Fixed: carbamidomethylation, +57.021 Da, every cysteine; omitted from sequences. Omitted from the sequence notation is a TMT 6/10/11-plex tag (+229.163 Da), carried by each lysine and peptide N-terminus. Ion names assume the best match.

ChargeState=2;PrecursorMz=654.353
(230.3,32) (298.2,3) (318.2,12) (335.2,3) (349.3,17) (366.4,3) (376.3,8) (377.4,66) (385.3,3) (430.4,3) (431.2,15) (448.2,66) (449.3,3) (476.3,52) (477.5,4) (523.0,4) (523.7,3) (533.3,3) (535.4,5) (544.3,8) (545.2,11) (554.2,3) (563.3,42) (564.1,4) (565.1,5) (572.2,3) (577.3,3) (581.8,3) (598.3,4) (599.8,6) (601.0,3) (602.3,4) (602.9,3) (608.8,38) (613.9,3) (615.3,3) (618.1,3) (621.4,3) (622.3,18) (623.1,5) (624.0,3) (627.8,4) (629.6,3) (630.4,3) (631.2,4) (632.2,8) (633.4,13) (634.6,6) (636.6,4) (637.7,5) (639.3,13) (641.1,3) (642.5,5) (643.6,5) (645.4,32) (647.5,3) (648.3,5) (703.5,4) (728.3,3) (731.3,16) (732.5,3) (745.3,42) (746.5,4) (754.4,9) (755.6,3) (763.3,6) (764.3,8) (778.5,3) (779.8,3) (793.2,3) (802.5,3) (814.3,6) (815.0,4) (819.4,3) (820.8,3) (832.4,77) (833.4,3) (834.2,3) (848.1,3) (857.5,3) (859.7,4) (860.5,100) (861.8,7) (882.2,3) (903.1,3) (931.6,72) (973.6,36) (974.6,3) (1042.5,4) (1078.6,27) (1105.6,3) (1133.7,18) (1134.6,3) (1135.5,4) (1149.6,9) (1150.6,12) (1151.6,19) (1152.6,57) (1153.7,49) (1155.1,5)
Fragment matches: 335.2 [y2 +CR], 448.2 [y3 +L], 577.3 [y4 +E], 648.3 [y5 +A], 745.3 [y6 +P], 832.4 [y7 +S], 931.6 [y8 +V], 377.4 [b1 +F], 476.3 [b2 +V], 563.3 [b3 +S], 731.3 [b5 +PA], 860.5 [b6 +E], 973.6 [b7 +L], 1133.7 [b8 +C], 318.2 [y2-NH3], 431.2 [y3-NH3], 630.4 [y5-H2O], 728.3 [y6-NH3], 545.2 [b3-H2O], 349.3 [a1], 535.4 [a3], 1105.6 [a8], 645.4 [precursor-H2O++], 449.3 [y3 13C], 732.5 [b5 13C], 746.5 [y6 13C], 833.4 [y7 13C], 974.6 [b7 13C], 1134.6 [b8 13C]
Top candidate: FVSPAELCR (0.99)
Theoretical neutral mass: 1306.6906 Da; Explained intensity: 57%; Source protein: Poly(A) RNA polymerase mitochondrial-like central palm domain-containing protein (PAPYR_9009, A0ABQ8UF20); Residues: 306-314; Measured neutral mass: 1306.691 Da

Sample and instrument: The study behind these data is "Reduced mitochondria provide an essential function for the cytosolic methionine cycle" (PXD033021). Organism(s): Paratrimastix pyriformis. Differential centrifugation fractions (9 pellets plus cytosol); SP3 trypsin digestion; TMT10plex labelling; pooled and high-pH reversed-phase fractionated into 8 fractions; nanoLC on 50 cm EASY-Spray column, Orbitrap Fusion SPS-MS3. Experimental condition: material: cells; tmt channels: differential centrifugation subcellular fractions (LOPIT). The digestion used trypsin. Tandem mass spectra were obtained on Orbitrap Fusion by means of CID fragmentation. The fragment scans are low resolution (about ±0.5 m/z).